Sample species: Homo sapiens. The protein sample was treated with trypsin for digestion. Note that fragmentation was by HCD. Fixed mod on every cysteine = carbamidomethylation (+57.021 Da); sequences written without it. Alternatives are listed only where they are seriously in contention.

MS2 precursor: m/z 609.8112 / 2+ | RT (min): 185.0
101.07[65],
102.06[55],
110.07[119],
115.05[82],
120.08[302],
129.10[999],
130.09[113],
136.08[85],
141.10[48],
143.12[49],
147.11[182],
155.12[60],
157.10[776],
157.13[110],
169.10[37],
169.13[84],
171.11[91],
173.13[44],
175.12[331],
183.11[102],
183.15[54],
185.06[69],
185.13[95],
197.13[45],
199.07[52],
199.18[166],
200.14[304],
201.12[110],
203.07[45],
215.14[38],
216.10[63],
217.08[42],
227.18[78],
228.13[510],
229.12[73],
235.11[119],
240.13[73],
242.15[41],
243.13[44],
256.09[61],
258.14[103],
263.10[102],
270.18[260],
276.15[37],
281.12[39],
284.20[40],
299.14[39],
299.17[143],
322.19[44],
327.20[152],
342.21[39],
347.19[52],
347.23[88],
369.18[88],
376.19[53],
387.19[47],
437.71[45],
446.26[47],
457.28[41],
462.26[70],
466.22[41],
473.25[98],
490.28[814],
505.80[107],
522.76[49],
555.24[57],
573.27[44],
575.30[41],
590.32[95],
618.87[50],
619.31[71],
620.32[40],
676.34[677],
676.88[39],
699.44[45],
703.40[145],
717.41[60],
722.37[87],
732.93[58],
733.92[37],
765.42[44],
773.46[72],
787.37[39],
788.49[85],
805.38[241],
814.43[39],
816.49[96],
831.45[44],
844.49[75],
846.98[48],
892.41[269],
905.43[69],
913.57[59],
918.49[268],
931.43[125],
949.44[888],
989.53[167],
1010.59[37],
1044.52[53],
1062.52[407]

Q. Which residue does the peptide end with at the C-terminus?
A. The residue is arginine (R).

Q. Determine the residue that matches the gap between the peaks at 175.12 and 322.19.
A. The distance between the peaks is 147.07, which fits the residue mass of phenylalanine (F), 147.07.

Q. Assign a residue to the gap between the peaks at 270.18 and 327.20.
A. Peak-to-peak difference 57.02; matches glycine (G), residue mass 57.02.

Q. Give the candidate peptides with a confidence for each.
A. {"(+43.01)-ILGSEGEPAFR": 0.99}

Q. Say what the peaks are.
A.
175.12: y1
322.19: y2
490.28: y4
676.34: y6
805.38: y7
892.41: y8
949.44: y9
1062.52: y10
157.10: b1
270.18: b2
327.20: b3
473.25: y4-NH3
787.37: y7-H2O
437.71: y8-H2O^2+
931.43: y9-H2O
466.22: y9-H2O^2+
522.76: y10-H2O^2+
129.10: a1
141.10: int. PA-CO
143.12: int. LG-CO
169.10: int. PA
171.11: int. LG
199.07: int. SE-H2O
217.08: int. SE
240.13: int. LGS-H2O
258.14: int. LGS
387.19: int. LGSE
102.06: Imm-E
120.08: Imm-F

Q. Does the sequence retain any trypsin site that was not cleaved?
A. Missed cleavages: none.

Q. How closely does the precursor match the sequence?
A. The calculated value is m/z 609.8093, and the resulting error is +3.1 ppm.